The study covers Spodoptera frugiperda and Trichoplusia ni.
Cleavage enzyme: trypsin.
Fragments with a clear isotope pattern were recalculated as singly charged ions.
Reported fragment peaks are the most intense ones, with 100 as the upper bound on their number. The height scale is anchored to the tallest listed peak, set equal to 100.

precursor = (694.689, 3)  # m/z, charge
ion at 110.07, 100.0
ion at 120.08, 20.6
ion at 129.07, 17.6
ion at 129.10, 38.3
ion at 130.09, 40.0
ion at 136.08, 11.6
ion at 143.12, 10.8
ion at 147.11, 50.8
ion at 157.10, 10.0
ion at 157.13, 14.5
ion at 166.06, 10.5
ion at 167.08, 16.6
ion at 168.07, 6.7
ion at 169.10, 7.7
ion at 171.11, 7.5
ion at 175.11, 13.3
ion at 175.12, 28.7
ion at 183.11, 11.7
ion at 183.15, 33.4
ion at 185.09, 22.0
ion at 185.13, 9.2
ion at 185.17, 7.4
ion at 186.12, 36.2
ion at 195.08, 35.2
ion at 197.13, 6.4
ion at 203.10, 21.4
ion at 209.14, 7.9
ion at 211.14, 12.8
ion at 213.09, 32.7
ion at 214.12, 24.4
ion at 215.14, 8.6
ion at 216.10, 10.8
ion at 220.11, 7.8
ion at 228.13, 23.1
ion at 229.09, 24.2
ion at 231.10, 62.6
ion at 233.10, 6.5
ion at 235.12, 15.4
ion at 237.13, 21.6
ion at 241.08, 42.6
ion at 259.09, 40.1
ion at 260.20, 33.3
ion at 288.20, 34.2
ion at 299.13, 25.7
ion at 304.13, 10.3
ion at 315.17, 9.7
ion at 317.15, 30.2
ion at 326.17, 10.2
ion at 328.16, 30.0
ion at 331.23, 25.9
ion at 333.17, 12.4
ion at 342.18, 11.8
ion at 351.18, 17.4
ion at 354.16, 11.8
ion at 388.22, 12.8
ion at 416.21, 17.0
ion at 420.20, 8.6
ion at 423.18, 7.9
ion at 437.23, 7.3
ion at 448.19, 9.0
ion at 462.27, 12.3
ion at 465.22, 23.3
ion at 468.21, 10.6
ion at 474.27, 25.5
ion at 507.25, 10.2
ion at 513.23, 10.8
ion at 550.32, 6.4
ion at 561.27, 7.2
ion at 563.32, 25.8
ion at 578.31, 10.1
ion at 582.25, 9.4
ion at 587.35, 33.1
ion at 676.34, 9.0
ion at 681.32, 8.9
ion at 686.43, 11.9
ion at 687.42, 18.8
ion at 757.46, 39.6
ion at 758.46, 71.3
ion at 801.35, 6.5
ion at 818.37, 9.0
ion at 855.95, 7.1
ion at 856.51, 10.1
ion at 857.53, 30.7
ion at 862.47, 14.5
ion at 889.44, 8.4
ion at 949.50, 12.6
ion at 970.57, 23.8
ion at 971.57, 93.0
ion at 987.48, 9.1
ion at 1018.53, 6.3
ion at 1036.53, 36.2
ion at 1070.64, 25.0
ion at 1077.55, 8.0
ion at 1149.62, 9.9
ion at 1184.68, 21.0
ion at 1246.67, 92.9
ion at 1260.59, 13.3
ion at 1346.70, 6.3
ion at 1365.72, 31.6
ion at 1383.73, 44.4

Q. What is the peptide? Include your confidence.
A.
1. EELNNVHPISSGLETMALK, 99%

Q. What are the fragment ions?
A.
y1+	147.11
y2+	260.20
y3+	331.23
y4+	462.27
y5+	563.32
y8+	862.47
y9+	949.50
y10+	1036.53
y11+	1149.62
y12+	1246.67
y13+	1383.73
y16++	855.95
b2+	259.09
y1-H2O+	129.10
y1-NH3+	130.09
y10-H2O+	1018.53
y13-H2O+	1365.72
b2-H2O+	241.08
b3-H2O+	354.16
b4-H2O+	468.21
b5-H2O+	582.25
b6-H2O+	681.32
b7-H2O+	818.37
b12-NH3+	1260.59
a2+	231.10
internal TMA	304.13
internal NNV	328.16
internal LNN	342.18
internal NVH	351.18
internal NNVH	465.22
immonium H	110.07